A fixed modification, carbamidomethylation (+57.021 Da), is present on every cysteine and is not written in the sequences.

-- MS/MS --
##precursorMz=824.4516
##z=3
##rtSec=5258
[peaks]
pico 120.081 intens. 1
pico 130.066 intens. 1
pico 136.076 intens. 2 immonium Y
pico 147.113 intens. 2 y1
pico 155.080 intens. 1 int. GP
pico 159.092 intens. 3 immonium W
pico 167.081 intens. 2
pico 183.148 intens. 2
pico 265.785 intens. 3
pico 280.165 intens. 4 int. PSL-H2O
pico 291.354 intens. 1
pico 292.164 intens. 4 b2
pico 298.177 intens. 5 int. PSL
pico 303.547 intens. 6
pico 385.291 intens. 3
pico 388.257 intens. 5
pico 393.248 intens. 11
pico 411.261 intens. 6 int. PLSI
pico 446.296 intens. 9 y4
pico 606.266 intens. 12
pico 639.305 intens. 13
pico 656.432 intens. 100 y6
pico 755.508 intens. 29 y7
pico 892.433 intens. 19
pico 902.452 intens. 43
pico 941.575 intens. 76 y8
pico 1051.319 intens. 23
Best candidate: YKDPQLNAM(ox)VGPSLWVPLSIVK
Conf.: high, 90%
Modifications: oxidation on M9
Formula: C115H183N27O31S
Monoisotopic mass: 2470.3294 Da
Precursor error: +1.4 ppm
From protein: Uncharacterized protein (CHLRE_03g146167v5, A8J2X8)
Position in protein: 88-109
Protein's organism: Chlamydomonas reinhardtii
Neutral mass: 2470.333 Da

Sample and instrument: The sample was obtained from Chlamydomonas reinhardtii. Experimental condition: material: cells, membrane-enriched pellet; treatment: UV-B; time: 16 h; medium: High Salt Medium. Protein cleavage by trypsin. Which instrument? Q Exactive HF.